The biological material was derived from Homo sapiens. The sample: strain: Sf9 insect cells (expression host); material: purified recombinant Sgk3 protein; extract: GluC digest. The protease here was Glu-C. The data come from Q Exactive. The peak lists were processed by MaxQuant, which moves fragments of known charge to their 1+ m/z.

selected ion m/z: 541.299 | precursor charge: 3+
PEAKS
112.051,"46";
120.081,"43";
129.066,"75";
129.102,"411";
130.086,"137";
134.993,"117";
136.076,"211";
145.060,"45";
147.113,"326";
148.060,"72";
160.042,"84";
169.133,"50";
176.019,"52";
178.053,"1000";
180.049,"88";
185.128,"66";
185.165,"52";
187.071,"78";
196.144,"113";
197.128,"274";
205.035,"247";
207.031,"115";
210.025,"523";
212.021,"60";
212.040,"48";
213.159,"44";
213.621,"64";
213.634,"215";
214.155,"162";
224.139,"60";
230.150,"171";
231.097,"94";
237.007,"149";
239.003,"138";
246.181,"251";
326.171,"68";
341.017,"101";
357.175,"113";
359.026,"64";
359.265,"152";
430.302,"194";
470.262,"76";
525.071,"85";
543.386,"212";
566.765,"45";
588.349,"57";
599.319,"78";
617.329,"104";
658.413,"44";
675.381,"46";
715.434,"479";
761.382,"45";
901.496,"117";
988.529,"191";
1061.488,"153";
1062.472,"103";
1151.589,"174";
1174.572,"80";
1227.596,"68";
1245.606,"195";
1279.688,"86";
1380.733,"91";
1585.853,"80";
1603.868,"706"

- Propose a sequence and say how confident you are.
  QITKYSGEGDLAIVK
Confidence in the match: 99%

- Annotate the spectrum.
  147.113 y1, 246.181 y2, 359.265 y3, 430.302 y4, 543.386 y5, 658.413 y6, 715.434 y7, 901.496 y9, 988.529 y10, 1151.589 y11, 1279.688 y12, 1380.733 y13, 129.102 y1-H2O, 130.086 y1-NH3, 224.139 b2-H2O, 326.171 b3-NH3, 617.329 b5-NH3, 761.382 b7-NH3, 1061.488 b10-H2O, 1062.472 b10-NH3, 1174.572 b11-H2O, 1245.606 b12-H2O, 214.155 a2, 357.175 int(GDLA), 136.076 Imm-Y